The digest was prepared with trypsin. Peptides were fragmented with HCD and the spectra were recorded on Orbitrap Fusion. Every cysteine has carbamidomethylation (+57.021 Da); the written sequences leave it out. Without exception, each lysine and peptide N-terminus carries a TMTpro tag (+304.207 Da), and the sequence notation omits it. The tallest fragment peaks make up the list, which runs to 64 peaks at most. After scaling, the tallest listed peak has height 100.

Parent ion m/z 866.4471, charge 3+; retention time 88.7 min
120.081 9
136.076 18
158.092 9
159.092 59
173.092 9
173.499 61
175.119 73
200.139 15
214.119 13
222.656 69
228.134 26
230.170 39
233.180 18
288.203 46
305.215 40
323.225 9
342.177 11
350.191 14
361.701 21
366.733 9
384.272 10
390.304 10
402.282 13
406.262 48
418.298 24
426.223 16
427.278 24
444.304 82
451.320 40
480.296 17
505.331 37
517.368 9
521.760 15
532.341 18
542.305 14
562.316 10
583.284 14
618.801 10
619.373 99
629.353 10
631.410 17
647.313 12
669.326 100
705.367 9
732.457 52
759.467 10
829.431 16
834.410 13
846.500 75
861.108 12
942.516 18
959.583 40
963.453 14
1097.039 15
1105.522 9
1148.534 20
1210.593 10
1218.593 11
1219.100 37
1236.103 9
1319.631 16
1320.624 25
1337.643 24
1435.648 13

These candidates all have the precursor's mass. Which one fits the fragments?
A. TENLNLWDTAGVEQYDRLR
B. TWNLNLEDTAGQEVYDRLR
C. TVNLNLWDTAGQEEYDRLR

TVNLNLWDTAGQEEYDRLR, listed as C.

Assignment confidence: firm
Peak assignments:
136.076 Imm-Y
158.092 y1-NH3
159.092 Imm-W
173.092 TA internal
175.119 y1
200.139 NL-CO internal
214.119 VN internal
222.656 y3^2
228.134 NL internal
288.203 y2
305.215 intact tag
342.177 NLN internal
361.701 y5^2
406.262 b1
426.223 y6^2
427.278 y3-NH3
444.304 y3
505.331 b2
542.305 y4-NH3
583.284 y9^2
618.801 y10^2
619.373 b3
669.326 y11^2
705.367 y5-NH3
732.457 b4
834.410 y6-NH3
846.500 b5
959.583 b6
963.453 y7-NH3
1148.534 y9-NH3
1218.593 y10-H2O
1319.631 y11-H2O
1320.624 y11-NH3
1337.643 y11
1435.648 y12-NH3